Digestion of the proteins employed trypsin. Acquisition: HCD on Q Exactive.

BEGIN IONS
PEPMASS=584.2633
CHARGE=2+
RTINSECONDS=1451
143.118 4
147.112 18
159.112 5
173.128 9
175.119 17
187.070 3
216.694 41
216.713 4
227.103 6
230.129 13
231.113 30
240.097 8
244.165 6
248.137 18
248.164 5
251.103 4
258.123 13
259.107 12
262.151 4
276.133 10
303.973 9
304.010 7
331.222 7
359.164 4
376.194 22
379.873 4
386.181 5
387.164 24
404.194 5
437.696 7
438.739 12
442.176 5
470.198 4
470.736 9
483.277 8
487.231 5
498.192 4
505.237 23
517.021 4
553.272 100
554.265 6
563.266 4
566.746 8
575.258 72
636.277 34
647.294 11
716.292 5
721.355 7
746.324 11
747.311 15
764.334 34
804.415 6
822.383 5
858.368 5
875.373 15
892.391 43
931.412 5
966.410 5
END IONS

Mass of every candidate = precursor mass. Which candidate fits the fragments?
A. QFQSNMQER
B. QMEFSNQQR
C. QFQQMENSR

C - QFQQMENSR. Matched b and y ions per candidate: 6 for A, 1 for B and 9 for C.

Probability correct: 0.99
Fragment annotation: 175.12 y1, 248.14 a2, 258.12 b2-H2O, 259.11 b2-NH3, 262.15 y2, 276.13 b2, 359.16 y3-NH3, 376.19 y3, 386.18 b3-H2O, 387.16 b3-NH3, 404.19 b3, 437.70 y7-H2O++, 487.23 y4-H2O, 505.24 y4, 575.26 precursor-H2O++, 636.28 y5, 746.32 y6-H2O, 747.31 y6-NH3, 764.33 y6, 875.37 y7-NH3, 892.39 y7